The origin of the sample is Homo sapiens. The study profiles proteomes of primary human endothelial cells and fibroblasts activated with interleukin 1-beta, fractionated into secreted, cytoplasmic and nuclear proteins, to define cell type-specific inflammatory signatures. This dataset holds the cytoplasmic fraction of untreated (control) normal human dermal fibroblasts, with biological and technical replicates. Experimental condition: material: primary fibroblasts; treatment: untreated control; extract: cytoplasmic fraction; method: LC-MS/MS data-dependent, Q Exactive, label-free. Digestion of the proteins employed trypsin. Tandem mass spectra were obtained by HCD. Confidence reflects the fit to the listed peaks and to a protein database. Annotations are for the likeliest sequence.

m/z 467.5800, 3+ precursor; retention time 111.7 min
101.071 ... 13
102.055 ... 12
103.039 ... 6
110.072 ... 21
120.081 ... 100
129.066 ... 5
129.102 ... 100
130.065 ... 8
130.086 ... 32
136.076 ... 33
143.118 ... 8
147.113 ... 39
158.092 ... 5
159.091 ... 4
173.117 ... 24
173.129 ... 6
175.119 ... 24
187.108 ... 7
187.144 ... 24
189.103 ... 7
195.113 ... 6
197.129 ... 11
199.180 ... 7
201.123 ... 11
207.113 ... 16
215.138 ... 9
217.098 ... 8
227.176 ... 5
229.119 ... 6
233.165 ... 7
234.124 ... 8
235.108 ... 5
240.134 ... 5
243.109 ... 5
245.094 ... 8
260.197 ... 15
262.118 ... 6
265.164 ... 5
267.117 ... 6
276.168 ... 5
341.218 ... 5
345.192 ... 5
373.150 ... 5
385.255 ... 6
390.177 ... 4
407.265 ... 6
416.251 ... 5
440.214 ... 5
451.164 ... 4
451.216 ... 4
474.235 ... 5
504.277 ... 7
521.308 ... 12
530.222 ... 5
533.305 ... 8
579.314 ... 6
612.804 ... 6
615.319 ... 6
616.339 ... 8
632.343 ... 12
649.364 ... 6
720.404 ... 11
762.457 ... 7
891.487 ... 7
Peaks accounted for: 147.113 y1 +K, 260.197 y2 +L, 407.265 y3 +F, 521.308 y4 +N, 649.364 y5 +Q, 762.457 y6 +L, 891.487 y7 +E, 129.102 y1-H2O, 130.086 y1-NH3, 504.277 y4-NH3, 632.343 y5-NH3, 390.177 int(QNF), 101.071 immonium Q, 102.055 immonium E, 120.081 immonium F
Best match: M(ox)SFKELQNFLK (prob. 0.99)
Modifications: oxidation on M1
Chemical formula: C64H101N15O18S
Calculated mass: 1399.7170 Da
Precursor mass error: +0.9 ppm
Backbone bonds with an ion: 7 of 10
Protein match: 1-phosphatidylinositol 4,5-bisphosphate phosphodiesterase delta-1 (PLCD1, P51178)
Species: Homo sapiens
Measured neutral mass: 1399.718 Da